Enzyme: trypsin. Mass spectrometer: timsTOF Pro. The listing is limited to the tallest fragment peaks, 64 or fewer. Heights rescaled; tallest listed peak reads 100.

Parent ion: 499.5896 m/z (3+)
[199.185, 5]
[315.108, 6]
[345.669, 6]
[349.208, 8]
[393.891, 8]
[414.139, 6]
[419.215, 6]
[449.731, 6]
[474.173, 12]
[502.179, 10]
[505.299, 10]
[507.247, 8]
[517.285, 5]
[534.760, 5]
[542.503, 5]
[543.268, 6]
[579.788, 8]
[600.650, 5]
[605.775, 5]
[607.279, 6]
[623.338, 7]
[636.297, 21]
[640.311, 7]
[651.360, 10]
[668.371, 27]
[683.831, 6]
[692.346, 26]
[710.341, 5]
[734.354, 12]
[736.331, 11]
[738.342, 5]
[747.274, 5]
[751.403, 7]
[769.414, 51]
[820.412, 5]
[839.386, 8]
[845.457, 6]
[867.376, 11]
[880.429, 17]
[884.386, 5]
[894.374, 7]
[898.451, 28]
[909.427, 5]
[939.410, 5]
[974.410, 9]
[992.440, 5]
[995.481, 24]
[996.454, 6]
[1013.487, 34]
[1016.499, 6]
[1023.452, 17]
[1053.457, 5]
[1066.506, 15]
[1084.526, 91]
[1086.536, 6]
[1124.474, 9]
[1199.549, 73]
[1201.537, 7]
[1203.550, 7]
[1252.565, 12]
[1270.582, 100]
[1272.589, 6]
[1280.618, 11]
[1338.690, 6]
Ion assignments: 349.21 y3, 668.37 y5, 769.41 y6, 898.45 y7, 449.73 y7 2+, 1013.49 y8, 507.25 y8 2+, 1084.53 y9, 1199.55 y10, 1270.58 y11, 692.35 y12 2+, 992.44 b9, 751.40 y6-H2O, 995.48 y8-H2O, 996.45 y8-NH3, 1066.51 y9-H2O, 1252.57 y11-H2O, 683.83 y12-NH3 2+, 710.34 b7-H2O
Best hit: LIADADETYRTTK
Confidence in the match: firm
Lower-ranked matches: none close
Modified residues: none | Calculated monoisotopic mass: 1495.7518 Da | Error: -3.2 ppm | Intensity explained: 60% | Bonds covered: 10 of 12 | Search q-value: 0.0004 | Precursor neutral mass: 1495.747 Da